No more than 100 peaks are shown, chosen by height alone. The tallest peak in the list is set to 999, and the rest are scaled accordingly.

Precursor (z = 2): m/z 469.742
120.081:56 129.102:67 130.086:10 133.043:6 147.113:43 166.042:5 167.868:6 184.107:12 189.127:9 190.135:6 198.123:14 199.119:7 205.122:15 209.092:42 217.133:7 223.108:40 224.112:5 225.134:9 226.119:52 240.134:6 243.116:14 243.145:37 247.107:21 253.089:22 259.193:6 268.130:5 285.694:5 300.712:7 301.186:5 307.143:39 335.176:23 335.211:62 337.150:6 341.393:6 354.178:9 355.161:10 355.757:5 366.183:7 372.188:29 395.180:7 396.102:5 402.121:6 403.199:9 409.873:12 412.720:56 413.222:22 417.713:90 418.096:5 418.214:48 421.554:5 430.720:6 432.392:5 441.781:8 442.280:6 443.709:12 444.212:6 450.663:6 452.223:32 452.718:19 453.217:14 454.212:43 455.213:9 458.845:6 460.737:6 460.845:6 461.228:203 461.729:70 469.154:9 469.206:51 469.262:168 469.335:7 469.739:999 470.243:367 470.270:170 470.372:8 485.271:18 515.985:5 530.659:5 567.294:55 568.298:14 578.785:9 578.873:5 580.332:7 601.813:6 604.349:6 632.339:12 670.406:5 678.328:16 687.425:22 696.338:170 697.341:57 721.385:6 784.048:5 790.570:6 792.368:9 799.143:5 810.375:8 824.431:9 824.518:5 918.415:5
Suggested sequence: NKEIFC(+57.02)K
Probability: 99%
Mods: carbamidomethylation on C6
Formula: C41H67N11O12S
Explained intensity: 68%
Cleavages seen: 6 of 6
Precursor neutral mass: 937.469 Da
Order not fixed by the main ion series: none
Annotation:
- parent++, 469.739
- parent++ isotope, 470.243
- parent-NH3++, 461.228
- y5+, 696.338
- parent-NH3++ isotope, 461.729
- y1-H2O+, 129.102
- y5+ isotope, 697.341
- y6++, 412.720
- imm. F, 120.081
- y4+, 567.294
- b2-NH3+, 226.119
- y3+, 454.212
- y1+, 147.113
- y2+, 307.143
- b2+, 243.145
- b3+, 372.188
- y6++ isotope, 413.222
- b4+, 485.271
- y5-H2O+, 678.328
- y4+ isotope, 568.298
- b5+, 632.339
- b3-NH3+, 355.161
- y1-NH3+, 130.086
- y6+, 824.431
- y3+ isotope, 455.213
- b3-H2O+, 354.178
- b6+, 792.368
- b2-H2O+, 225.134
- a5+, 604.349
- parent-H2O++, 460.737
- imm. C(cam), 133.043

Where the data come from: Which fragmentation method? HCD. These are synthetic peptides, not a digest.